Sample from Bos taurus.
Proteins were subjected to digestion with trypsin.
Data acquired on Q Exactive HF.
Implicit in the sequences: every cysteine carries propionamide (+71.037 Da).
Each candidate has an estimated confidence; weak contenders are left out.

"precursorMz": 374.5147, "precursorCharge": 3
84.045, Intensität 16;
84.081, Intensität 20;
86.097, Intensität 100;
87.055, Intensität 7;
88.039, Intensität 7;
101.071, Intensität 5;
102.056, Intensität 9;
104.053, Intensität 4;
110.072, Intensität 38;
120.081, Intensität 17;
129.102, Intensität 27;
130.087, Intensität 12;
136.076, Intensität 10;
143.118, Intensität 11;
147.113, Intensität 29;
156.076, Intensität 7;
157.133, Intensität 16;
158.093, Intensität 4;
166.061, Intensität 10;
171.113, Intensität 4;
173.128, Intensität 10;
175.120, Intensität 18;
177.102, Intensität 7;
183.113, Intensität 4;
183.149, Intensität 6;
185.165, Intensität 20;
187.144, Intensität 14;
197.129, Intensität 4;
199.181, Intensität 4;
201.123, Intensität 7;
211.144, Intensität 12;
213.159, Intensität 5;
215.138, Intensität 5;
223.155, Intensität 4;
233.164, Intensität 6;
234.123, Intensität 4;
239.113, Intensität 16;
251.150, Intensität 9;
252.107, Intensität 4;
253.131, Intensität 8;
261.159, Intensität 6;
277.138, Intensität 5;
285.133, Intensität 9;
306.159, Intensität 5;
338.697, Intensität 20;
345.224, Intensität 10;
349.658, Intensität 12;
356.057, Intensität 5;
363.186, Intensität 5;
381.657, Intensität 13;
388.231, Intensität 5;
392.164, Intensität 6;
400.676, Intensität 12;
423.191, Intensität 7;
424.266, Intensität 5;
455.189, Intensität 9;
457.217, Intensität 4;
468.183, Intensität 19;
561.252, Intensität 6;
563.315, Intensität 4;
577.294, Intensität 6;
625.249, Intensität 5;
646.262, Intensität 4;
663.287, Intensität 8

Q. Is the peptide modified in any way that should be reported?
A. Yes. Modification list: oxidation on M5.

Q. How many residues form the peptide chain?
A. 9 residues long.

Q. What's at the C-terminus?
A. K = lysine.

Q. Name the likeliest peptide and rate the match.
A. VIFHM[+15.9949]DSEK
ID confidence: firm, 99%
Could also be: none

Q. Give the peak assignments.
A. 86.097 [imm(L/I)] | 110.072 [imm(H)] | 147.113 [y1] | 129.102 [y1-H2O] | 84.081 [imm(K-NH3)] | 185.165 [a2] | 120.081 [imm(F)] | 84.045 [imm(E-H2O)] | 381.657 [y6++] | 130.087 [y1-NH3] | 349.658 [y6-CH4SO++] | 102.056 [imm(E)] | 455.189 [y7++] | 423.191 [y7-CH4SO++] | 88.039 [imm(D)] | 561.252 [y5-CH4SO] | 363.186 [y3] | 625.249 [y5] | 213.159 [b2] | 104.053 [imm(M)]